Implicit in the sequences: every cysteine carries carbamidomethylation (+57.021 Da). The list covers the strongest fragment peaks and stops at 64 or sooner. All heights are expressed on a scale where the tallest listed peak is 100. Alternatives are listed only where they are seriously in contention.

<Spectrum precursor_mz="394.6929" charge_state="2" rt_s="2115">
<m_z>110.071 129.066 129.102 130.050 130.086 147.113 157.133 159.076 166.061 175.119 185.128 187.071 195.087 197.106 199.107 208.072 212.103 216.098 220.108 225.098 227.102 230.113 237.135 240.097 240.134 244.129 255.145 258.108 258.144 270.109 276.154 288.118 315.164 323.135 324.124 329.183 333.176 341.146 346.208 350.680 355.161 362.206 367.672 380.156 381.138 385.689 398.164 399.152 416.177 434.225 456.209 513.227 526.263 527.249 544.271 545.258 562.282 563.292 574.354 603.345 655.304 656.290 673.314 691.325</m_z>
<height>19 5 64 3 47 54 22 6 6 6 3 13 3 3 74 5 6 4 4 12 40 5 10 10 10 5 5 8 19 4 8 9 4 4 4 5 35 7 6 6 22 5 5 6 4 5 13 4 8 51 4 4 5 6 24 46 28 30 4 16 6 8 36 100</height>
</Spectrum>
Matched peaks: {"147.113": "y1 +K", "434.225": "y4 +GET", "562.282": "y5 +Q", "691.325": "y6 +E", "227.102": "b2 +PE", "355.161": "b3 +Q", "129.102": "y1-H2O", "130.086": "y1-NH3", "544.271": "y5-H2O", "545.258": "y5-NH3", "673.314": "y6-H2O", "199.107": "a2", "385.689": "prec-H2O²⁺", "159.076": "int(GE-CO)", "187.071": "int(GE)", "230.113": "int(EQ-CO)", "240.097": "int(EQ-H2O)", "258.108": "int(EQ)", "270.109": "int(GET-H2O)", "288.118": "int(GET)", "416.177": "int(QGET)"}
Assignment: PEQGETK [0.30]; else PQETADK [0.20]

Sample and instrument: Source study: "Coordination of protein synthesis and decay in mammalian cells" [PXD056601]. organism=Mus musculus. The sample was digested using trypsin. The instrument in this experiment was Orbitrap Exploris 480; ions were fragmented by HCD.